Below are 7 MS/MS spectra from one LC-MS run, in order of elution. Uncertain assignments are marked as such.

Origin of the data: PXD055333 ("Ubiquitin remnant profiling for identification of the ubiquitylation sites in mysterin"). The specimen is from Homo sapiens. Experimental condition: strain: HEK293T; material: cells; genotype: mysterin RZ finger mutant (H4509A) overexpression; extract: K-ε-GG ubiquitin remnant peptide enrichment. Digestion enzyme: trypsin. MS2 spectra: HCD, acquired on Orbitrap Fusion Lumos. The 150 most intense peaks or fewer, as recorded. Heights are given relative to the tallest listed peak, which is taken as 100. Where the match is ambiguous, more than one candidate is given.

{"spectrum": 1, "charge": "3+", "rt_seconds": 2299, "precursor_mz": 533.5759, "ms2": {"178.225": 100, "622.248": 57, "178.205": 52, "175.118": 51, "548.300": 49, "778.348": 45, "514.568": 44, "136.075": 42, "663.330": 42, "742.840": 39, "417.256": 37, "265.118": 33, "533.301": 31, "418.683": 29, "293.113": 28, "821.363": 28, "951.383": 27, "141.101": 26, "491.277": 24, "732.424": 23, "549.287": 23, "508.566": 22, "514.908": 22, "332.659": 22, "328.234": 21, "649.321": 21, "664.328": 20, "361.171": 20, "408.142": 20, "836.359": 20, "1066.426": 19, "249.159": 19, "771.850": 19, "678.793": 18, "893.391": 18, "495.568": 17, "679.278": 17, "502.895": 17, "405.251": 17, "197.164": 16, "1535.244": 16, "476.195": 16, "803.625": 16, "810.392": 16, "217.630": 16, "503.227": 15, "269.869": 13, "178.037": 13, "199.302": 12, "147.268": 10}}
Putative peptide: K(gg)IYEDGDDDMKR (prob. 50%) or KIYEDGDDDMK(gg)R (prob. 45%)
Localization is not certain.
Measured neutral mass: 1597.706 Da
Fragment annotation (top candidate): 136.075 immonium Y, 175.118 y1, 217.630 y3(2+), 328.234 a2, 332.659 y5(2+), 408.142 internal-YED, 418.683 y7(2+), 476.195 y8(2+), 549.287 y4, 622.248 y10(2+), 678.793 y11(2+), 836.359 y7, 951.383 y8

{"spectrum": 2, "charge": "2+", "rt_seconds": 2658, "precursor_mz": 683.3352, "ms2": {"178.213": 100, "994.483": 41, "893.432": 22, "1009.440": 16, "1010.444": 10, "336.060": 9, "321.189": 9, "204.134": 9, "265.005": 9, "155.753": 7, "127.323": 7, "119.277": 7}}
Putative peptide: EK(gg)TGEEINFGK (prob. 90%)
Modified residues: a diglycine remnant of ubiquitin on K2
Chemical formula: C58H92N16O22
Measured neutral mass: 1364.656 Da
Fragment annotation: 204.134 y2, 893.432 y8, 994.483 y9

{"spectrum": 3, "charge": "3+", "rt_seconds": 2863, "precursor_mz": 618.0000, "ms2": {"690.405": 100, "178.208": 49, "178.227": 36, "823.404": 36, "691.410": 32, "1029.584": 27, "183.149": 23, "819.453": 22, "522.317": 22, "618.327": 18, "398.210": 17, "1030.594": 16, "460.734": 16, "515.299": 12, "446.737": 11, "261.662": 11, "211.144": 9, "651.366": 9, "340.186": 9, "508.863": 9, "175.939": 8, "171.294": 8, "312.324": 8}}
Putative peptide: HNSK(gg)EIPIEPAPHLR (prob. 90%)
Modified residues: a diglycine remnant of ubiquitin on K4
Chemical formula: C81H130N26O24
Measured neutral mass: 1850.978 Da
Fragment annotation: 183.149 internal-IP-28, 211.144 internal-IP, 261.662 y4(2+), 340.186 internal-EIP, 460.734 b7(2+), 515.299 y9(2+), 522.317 y4, 690.405 y6, 691.410 y6 13C, 819.453 y7, 823.404 b6, 1029.584 y9, 1030.594 y9 13C

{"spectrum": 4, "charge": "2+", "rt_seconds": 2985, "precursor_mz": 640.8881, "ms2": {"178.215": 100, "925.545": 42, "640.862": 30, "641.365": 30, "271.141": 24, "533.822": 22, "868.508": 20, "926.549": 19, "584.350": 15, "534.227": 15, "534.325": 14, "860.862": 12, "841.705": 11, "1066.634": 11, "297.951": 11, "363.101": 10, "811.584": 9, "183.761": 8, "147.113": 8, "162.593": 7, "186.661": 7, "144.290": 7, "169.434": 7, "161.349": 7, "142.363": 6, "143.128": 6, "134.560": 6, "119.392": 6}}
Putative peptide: IK(gg)GPNAVQLVK (prob. 90%)
Modified residues: a diglycine remnant of ubiquitin on K2
Chemical formula: C57H101N17O16
Measured neutral mass: 1279.762 Da
Fragment annotation: 147.113 y1, 584.350 y10(2+), 868.508 y8, 925.545 y9, 926.549 y9 13C

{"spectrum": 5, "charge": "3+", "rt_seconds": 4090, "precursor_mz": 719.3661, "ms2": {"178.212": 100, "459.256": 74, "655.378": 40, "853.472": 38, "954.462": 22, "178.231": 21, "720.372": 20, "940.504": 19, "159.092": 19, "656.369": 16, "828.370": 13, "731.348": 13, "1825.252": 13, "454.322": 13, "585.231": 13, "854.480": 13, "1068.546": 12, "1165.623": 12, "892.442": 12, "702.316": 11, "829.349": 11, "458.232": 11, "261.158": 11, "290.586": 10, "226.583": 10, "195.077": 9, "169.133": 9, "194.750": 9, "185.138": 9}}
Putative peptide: QTAWDLMK(gg)QSPTPVPTNK (prob. 90%)
Modified residues: a diglycine remnant of ubiquitin on K8
Chemical formula: C94H150N26O30S
Measured neutral mass: 2155.076 Da
Fragment annotation: 159.092 immonium W, 261.158 y2, 458.232 internal-K(gg)QS, 459.256 y4, 585.231 b5-17, 655.378 y6, 828.370 b7-18, 829.349 b7-17, 853.472 y8, 854.480 y8 13C, 940.504 y9

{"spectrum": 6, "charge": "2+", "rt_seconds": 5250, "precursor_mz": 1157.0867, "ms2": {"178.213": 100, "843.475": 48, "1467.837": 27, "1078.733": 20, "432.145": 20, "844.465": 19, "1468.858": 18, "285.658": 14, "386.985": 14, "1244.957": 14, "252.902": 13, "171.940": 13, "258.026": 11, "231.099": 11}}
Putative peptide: (ac)-MEELDGEPTVTLIPGVNSK(gg)K (prob. 50%) or (ac)-MEELDGEPTVTLIPGVNSKK(gg) (prob. 5%) or another sequence or form (prob. 45%)
Localization is not certain.
Measured neutral mass: 2312.159 Da
Fragment annotation (top candidate): 432.145 b3, 843.475 y7, 1467.837 y13

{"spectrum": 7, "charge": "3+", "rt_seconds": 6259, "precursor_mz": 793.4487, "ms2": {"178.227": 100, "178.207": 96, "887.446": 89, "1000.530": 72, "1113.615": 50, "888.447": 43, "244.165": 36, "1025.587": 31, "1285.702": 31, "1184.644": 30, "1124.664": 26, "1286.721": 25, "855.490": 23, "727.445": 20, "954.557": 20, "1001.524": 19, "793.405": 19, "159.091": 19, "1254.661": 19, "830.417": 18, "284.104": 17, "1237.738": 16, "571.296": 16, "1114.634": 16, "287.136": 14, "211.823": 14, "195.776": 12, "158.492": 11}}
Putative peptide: ELQTK(gg)INEAIVAVQAIIADPK (prob. 90%)
Modified residues: a diglycine remnant of ubiquitin on K5
Chemical formula: C105H180N28O34
Measured neutral mass: 2377.324 Da
Fragment annotation: 244.165 y2, 571.296 b9(2+), 727.445 y7, 855.490 y8, 954.557 y9, 1025.587 y10, 1124.664 y11, 1237.738 y12, 1254.661 b10
Probable co-eluting peptide: WNTALIGLMTYFR [z=2] - 830.417 y6, 887.446 y7, 1000.530 b9, 1113.615 y9, 1184.644 y10